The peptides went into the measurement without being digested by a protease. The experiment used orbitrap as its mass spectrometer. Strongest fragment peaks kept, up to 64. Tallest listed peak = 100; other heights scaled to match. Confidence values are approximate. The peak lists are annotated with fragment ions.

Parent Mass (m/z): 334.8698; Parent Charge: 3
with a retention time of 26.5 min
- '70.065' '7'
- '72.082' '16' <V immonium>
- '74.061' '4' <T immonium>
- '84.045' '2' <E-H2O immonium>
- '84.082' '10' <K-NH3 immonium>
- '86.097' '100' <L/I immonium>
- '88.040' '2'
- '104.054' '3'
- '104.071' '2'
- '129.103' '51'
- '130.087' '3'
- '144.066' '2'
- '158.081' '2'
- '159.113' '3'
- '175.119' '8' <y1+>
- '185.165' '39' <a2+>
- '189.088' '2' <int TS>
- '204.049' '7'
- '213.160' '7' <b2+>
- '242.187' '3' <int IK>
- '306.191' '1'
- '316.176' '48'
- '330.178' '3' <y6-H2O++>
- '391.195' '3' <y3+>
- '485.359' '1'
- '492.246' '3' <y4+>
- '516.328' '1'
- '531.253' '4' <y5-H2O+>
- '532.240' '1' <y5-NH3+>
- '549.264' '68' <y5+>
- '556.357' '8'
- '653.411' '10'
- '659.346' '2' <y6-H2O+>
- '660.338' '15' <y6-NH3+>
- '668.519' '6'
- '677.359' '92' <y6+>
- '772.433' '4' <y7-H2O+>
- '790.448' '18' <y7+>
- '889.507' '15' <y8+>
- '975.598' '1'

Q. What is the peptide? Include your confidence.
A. IVIKGTSER 99%

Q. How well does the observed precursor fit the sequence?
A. The error is +0.6 ppm, given a calculated m/z of 334.8696.

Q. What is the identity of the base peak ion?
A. Ion: L/I immonium. m/z: 86.097. Corresponds to the immonium ion of leucine or isoleucine.

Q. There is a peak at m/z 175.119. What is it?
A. Ion: y1+. m/z: 175.119. Corresponds to the last residue (R), charge 1+.